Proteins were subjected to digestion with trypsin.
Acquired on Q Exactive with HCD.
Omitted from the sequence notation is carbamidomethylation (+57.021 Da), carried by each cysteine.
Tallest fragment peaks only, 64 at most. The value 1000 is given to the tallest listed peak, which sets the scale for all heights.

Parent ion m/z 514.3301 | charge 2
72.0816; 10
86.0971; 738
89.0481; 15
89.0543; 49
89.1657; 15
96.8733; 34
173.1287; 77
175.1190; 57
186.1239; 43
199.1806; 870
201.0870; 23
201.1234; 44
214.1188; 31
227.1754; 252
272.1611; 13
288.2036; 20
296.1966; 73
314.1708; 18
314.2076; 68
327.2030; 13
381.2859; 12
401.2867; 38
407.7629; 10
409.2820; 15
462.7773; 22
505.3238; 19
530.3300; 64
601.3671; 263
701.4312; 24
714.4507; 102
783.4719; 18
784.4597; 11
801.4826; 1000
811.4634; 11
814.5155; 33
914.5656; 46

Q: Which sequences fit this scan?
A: LISIAELIR, firm, 99%

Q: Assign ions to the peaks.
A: 86.0971 = Imm-L/I, 173.1287 = internal-IS-CO, 175.1190 = y1, 199.1806 = a2, 201.0870 = internal-AE, 201.1234 = internal-IS, 227.1754 = b2, 272.1611 = internal-SIA, 288.2036 = y2, 296.1966 = b3-H2O, 314.1708 = internal-IAE, 314.2076 = b3, 401.2867 = y3, 409.2820 = b4-H2O, 505.3238 = precursor-H2O²⁺, 530.3300 = y4, 601.3671 = y5, 714.4507 = y6, 783.4719 = y7-H2O, 784.4597 = y7-NH3, 801.4826 = y7, 914.5656 = y8